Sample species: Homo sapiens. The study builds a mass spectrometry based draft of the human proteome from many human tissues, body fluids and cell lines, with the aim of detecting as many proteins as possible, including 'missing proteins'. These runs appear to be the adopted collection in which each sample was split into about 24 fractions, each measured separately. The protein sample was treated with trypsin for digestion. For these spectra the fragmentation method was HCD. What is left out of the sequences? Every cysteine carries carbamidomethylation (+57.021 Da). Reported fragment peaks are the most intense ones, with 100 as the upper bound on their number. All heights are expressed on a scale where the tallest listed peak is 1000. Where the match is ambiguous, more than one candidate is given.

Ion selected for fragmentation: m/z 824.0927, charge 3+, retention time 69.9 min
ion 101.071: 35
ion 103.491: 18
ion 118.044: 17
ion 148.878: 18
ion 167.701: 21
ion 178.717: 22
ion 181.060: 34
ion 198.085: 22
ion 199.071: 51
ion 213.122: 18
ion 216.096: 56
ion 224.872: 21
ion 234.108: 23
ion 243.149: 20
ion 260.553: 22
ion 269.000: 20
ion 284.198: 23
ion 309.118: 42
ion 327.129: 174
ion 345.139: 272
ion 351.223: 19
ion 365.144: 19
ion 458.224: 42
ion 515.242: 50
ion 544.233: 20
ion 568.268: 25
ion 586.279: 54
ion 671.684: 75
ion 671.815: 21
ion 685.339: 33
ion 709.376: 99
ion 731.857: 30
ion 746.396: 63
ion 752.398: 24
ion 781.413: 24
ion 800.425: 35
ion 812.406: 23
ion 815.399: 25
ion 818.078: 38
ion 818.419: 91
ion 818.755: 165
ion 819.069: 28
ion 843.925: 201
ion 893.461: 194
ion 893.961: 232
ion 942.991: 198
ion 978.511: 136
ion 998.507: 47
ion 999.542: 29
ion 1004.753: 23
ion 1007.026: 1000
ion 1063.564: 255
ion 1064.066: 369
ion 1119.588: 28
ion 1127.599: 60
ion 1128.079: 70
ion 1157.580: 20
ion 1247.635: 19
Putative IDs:
* (ac)-SSQIGAVVSHQSSVIPDREYLR | highly likely
PTMs: acetylation on the N-terminus; Chemical formula: C106H172N32O36; Precursor error: -2.0 ppm; Bonds covered: 7 of 21; Protein's organism: Homo sapiens; Measured neutral mass: 2469.256 Da; Residues whose order the peaks leave open: S1-S2, S9-R22
What each peak is:
  101.071 immonium Q
  198.085 internal SQ-H2O
  199.071 b2-H2O
  216.096 internal SQ
  327.129 b3-H2O
  345.139 b3
  458.224 b4
  515.242 b5
  568.268 b6-H2O
  586.279 b6
  709.376 y19+++
  818.078 precursor-H2O+++
  818.419 precursor-NH3+++
  818.755 precursor-NH3+++ M+1
  843.925 y14++
  893.461 y15++
  893.961 y15++ M+1
  942.991 y16++
  978.511 y17++
  998.507 y18-NH3++
  1007.026 y18++
  1063.564 y19++
  1064.066 y19++ M+1
  1127.599 y20++